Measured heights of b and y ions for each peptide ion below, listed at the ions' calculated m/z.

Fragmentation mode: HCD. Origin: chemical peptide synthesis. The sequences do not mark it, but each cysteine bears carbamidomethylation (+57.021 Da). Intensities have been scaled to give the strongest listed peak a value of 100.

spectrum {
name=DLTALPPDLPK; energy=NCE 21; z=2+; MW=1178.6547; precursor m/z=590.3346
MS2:
m/z 666.382 (100)[y6] m/z 514.287 (31)[b5]
m/z 401.203 (24)[b4] m/z 779.466 (21)[y7]
m/z 951.551 (13)[y9] m/z 850.503 (12)[y8]
m/z 229.118 (12)[b2] m/z 330.166 (9)[b3]
m/z 476.279 (7)[y9(2+)] m/z 244.166 (3)[y2]
m/z 333.695 (2)[y6(2+)] m/z 147.113 (2)[y1]
m/z 936.504 (2)[b9]
}

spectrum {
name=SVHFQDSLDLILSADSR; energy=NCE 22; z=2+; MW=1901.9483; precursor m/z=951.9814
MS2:
m/z 858.931 (100)[y15(2+)] m/z 324.167 (22)[b3]
m/z 648.331 (21)[y6] m/z 1255.632 (19)[b11]
m/z 1432.728 (16)[y13] m/z 1579.796 (16)[y14]
m/z 471.235 (15)[b4] m/z 1304.669 (14)[y12]
m/z 262.151 (14)[y2] m/z 989.526 (14)[y9]
m/z 535.247 (13)[y5] m/z 1368.716 (12)[b12]
m/z 714.321 (12)[b6] m/z 874.499 (11)[y8]
m/z 599.294 (6)[b5] m/z 1189.642 (6)[y11]
m/z 1142.548 (6)[b10] m/z 1029.464 (6)[b9]
m/z 761.415 (5)[y7] m/z 914.437 (5)[b8]
m/z 1641.812 (4)[b15] m/z 448.215 (3)[y4]
}

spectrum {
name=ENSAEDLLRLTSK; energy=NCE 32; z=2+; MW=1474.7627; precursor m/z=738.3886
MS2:
m/z 945.573 (100)[y8] m/z 1074.615 (97)[y9]
m/z 830.546 (71)[y7] m/z 234.145 (67)[y2]
m/z 1232.684 (65)[y11] m/z 1145.652 (56)[y10]
m/z 616.846 (54)[y11(2+)] m/z 717.462 (51)[y6]
m/z 604.378 (47)[y5] m/z 244.093 (43)[b2]
m/z 673.867 (41)[y12(2+)] m/z 147.113 (29)[y1]
m/z 335.193 (28)[y3] m/z 573.330 (23)[y10(2+)]
m/z 1242.632 (22)[b11] m/z 331.125 (22)[b3]
m/z 1028.501 (20)[b9] m/z 448.277 (19)[y4]
m/z 1329.664 (14)[b12] m/z 537.811 (12)[y9(2+)]
m/z 402.162 (10)[b4] m/z 1141.585 (10)[b10]
m/z 473.290 (9)[y8(2+)] m/z 646.231 (8)[b6]
m/z 415.777 (6)[y7(2+)] m/z 759.316 (5)[b7]
m/z 531.205 (3)[b5] m/z 1346.727 (2)[y12]
m/z 514.754 (2)[b9(2+)]
}

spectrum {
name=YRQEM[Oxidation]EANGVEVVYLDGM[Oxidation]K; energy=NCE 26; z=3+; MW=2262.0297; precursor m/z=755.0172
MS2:
m/z 742.344 (100)[y6] m/z 1069.523 (85)[y9]
m/z 841.412 (81)[y7] m/z 662.285 (58)[b11(2+)]
m/z 548.230 (54)[b9(2+)] m/z 940.481 (44)[y8]
m/z 1095.452 (36)[b9] m/z 579.281 (29)[y5]
m/z 597.764 (28)[b10(2+)] m/z 711.820 (28)[b12(2+)]
m/z 924.388 (23)[b7] m/z 1194.521 (23)[b10]
m/z 466.197 (22)[y4] m/z 1323.563 (20)[b11]
m/z 351.170 (19)[y3] m/z 1038.431 (14)[b8]
m/z 761.354 (11)[b13(2+)] m/z 519.719 (11)[b8(2+)]
m/z 853.351 (11)[b6] m/z 462.698 (10)[b7(2+)]
m/z 1422.632 (8)[b12] m/z 147.113 (7)[y1]
m/z 577.273 (7)[b4] m/z 421.210 (7)[y7(2+)]
m/z 1339.656 (6)[y12] m/z 427.179 (6)[b6(2+)]
m/z 1168.592 (6)[y10] m/z 1225.613 (6)[y11]
m/z 320.172 (4)[b2] m/z 371.676 (4)[y6(2+)]
m/z 535.265 (3)[y9(2+)] m/z 294.148 (3)[y2]
m/z 1521.700 (3)[b13] m/z 1684.764 (3)[b14]
}

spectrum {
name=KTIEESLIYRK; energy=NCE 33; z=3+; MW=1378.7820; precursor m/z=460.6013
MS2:
m/z 579.361 (100)[y4] m/z 466.277 (96)[y3]
m/z 1037.563 (21)[y8] m/z 779.477 (21)[y6]
m/z 692.445 (21)[y5] m/z 688.351 (20)[b6]
m/z 908.520 (16)[y7] m/z 290.184 (12)[y4(2+)]
m/z 601.319 (12)[b5] m/z 472.277 (9)[b4]
m/z 801.435 (8)[b7] m/z 626.351 (8)[y10(2+)]
m/z 303.214 (7)[y2] m/z 519.285 (7)[y8(2+)]
m/z 575.827 (6)[y9(2+)] m/z 343.234 (5)[b3]
m/z 346.726 (4)[y5(2+)] m/z 390.242 (4)[y6(2+)]
m/z 147.113 (3)[y1] m/z 233.642 (3)[y3(2+)]
m/z 454.764 (3)[y7(2+)] m/z 230.150 (2)[b2]
m/z 617.346 (2)[b10(2+)] m/z 1150.647 (1)[y9]
m/z 301.163 (1)[b5(2+)] m/z 344.679 (1)[b6(2+)]
m/z 914.519 (1)[b8]
}